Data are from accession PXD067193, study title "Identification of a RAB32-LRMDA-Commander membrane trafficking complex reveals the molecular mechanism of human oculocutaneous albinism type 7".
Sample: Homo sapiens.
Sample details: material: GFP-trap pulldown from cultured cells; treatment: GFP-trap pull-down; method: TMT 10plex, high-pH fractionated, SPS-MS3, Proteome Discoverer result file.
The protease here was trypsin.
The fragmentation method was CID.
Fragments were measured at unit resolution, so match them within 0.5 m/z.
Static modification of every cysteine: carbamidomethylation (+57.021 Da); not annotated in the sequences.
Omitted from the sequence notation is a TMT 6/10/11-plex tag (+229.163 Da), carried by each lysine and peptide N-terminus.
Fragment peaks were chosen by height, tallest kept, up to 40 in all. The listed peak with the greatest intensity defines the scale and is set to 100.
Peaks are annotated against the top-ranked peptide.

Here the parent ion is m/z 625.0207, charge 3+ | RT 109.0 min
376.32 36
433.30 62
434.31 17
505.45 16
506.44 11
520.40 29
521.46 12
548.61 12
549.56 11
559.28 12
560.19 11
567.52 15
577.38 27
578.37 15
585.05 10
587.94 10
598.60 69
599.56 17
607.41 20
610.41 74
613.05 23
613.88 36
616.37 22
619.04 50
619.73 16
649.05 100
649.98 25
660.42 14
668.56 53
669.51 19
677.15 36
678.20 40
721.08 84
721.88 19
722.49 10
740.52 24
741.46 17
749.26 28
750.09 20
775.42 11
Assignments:
mz,ion
376.32,y1
433.30,y2
520.40,y3
577.38,y4
775.42,b5
598.60,b9++
649.05,b10++
721.08,b12++
660.42,y5-H2O
610.41,b4-H2O
668.56,b11-H2O++
740.52,b13-H2O++
619.04,p-H2O+++
434.31,y2 iso1
521.46,y3 iso1
Candidate sequences: {"N[+0.9840]GLLFTYGVTGSGK": "85%"}
Theoretical neutral mass: 1872.0399 Da; Mass error: +0.2 ppm; Matched intensity: 58%; Protein: Kinesin-like protein KIF23 (KIF23, Q02241); Protein's organism: Homo sapiens; Order taken from the database: N1-F5, T6-V9